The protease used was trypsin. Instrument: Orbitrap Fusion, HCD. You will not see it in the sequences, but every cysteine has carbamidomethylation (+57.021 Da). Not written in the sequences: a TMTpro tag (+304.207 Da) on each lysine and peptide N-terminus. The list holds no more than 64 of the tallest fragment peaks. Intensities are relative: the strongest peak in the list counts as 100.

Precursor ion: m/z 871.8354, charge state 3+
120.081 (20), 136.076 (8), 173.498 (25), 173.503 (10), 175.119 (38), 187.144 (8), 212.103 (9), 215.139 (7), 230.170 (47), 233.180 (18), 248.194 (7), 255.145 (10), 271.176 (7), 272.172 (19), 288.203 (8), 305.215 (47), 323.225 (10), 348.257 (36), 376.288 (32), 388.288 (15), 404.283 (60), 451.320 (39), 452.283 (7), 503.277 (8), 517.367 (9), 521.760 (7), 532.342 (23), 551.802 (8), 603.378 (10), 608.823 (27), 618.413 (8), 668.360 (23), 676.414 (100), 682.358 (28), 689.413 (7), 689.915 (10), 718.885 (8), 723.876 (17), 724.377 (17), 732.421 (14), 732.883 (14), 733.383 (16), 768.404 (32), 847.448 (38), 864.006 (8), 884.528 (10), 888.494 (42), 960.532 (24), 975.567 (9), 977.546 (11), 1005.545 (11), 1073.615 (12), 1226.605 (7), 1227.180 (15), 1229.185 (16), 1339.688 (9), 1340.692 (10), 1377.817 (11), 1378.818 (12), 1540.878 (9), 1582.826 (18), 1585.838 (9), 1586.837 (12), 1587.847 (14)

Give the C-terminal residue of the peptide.
Arginine, i.e. R.

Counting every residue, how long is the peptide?
Peptide length = 18 residues.

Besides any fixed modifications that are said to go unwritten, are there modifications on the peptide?
No, there is none to report.

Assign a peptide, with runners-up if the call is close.
1. VQAEDLLYGKPDGAFLIR - 0.99

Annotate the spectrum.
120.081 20 F immonium
136.076 8 Y immonium
173.498 25 unknown
173.503 10 unknown
175.119 38 y1+
187.144 8 unknown
212.103 9 unknown
215.139 7 unknown
230.170 47 unknown
233.180 18 unknown
248.194 7 unknown
255.145 10 unknown
271.176 7 y2-NH3+
272.172 19 unknown
288.203 8 y2+
305.215 47 intact tag
323.225 10 unknown
348.257 36 unknown
376.288 32 a1+
388.288 15 unknown
404.283 60 b1+
451.320 39 unknown
452.283 7 unknown
503.277 8 unknown
517.367 9 unknown
521.760 7 unknown
532.342 23 b2+
551.802 8 unknown
603.378 10 b3+
608.823 27 unknown
618.413 8 unknown
668.360 23 unknown
676.414 100 y6+
682.358 28 unknown
689.413 7 y10++
689.915 10 y10++ isotope
718.885 8 unknown
723.876 17 unknown
724.377 17 unknown
732.421 14 b4+
732.883 14 unknown
733.383 16 unknown
768.404 32 unknown
847.448 38 b5+
864.006 8 unknown
884.528 10 unknown
888.494 42 y8+
960.532 24 b6+
975.567 9 unknown
977.546 11 unknown
1005.545 11 unknown
1073.615 12 b7+
1226.605 7 unknown
1227.180 15 unknown
1229.185 16 unknown
1339.688 9 unknown
1340.692 10 unknown
1377.817 11 y10+
1378.818 12 y10+ isotope
1540.878 9 y11+
1582.826 18 unknown
1585.838 9 unknown
1586.837 12 unknown
1587.847 14 unknown

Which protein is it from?
Phosphatidylinositol 3-kinase regulatory subunit gamma (Pik3r3, Q63789), residues 366 to 383.

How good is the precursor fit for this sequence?
Calc. m/z 871.8347, error +0.8 ppm.